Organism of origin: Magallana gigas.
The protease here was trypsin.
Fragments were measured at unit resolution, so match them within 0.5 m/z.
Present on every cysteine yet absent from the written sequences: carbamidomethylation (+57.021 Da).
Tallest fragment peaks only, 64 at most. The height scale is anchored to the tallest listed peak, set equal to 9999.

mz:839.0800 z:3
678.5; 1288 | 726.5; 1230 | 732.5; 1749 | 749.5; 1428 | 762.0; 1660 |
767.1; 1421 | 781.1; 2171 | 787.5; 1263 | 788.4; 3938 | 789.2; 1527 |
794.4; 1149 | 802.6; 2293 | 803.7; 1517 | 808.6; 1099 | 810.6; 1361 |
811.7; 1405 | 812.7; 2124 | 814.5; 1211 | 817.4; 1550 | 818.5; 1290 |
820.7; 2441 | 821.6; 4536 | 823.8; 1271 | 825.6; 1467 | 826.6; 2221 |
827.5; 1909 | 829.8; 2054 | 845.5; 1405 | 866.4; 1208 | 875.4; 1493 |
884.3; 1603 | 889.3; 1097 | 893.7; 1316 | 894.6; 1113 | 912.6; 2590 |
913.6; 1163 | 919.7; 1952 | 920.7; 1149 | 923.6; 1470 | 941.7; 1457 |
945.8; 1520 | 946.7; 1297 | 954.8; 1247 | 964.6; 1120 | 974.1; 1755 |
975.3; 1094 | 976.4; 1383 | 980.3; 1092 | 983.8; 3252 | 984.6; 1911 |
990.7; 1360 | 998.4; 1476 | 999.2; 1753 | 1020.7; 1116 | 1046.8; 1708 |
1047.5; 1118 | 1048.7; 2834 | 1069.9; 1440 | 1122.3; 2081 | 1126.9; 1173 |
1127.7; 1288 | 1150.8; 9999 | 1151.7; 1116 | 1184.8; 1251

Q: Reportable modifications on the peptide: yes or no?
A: No modifications to list.

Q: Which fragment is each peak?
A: y6 = 678.5; y7 +A = 749.5; y8 +Y = 912.6; y9 +A = 983.8; y19(2+) = 1048.7; y20(2+) +F = 1122.3; y21(2+) +G = 1150.8; b14(2+) = 767.1; b15(2+) +A = 802.6; b17(2+) +YA = 919.7; b19(2+) +AA = 990.7; y8+i = 913.6; y9+i = 984.6

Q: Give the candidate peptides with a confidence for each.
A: SQGFEAEEDHVFGVAYAAALYLK
Estimated confidence: 99%
Also possible: -

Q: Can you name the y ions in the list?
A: y6, y7, y8, y9, y19, y20 and y21.